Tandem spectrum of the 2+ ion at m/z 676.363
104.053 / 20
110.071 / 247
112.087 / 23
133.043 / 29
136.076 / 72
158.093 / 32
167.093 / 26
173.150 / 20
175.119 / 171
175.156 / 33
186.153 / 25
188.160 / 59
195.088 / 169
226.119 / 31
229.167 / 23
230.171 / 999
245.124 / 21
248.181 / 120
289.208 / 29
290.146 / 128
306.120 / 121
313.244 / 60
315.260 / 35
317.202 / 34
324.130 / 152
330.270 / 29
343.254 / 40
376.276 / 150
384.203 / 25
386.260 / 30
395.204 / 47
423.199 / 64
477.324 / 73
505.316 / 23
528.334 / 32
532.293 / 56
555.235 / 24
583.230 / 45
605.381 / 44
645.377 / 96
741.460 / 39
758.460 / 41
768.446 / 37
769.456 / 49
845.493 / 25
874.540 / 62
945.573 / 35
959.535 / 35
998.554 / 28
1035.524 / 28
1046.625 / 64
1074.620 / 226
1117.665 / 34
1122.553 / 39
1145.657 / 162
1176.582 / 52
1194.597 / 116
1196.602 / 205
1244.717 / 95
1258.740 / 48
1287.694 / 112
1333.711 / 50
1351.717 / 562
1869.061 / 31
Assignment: [+229.1629]-SGASLLSNMSR
Assignment confidence: highly likely
Also possible: none found
Formula: C52[13C]4H99N16[15N]O19S; Calculated mass: 1350.7128 Da; Organism: Homo sapiens; Observed mass: 1350.711 Da
Ions assigned:
104.053: imm. M
112.087: imm. R-NH3
158.093: y1-NH3
175.119: y1
230.171: whole tag
245.124: y2-NH3
289.208: a1
317.202: b1
532.293: b4
645.377: b5
758.460: b6
845.493: b7
959.535: b8
1035.524: y10
1351.717: precursor

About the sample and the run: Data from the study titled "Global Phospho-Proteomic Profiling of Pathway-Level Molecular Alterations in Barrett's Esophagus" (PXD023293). The sample comes from Homo sapiens. Proteins were proteolysed with trypsin. The measurements were made on Q Exactive HF-X. Note that fragments of known charge are reported as if singly charged.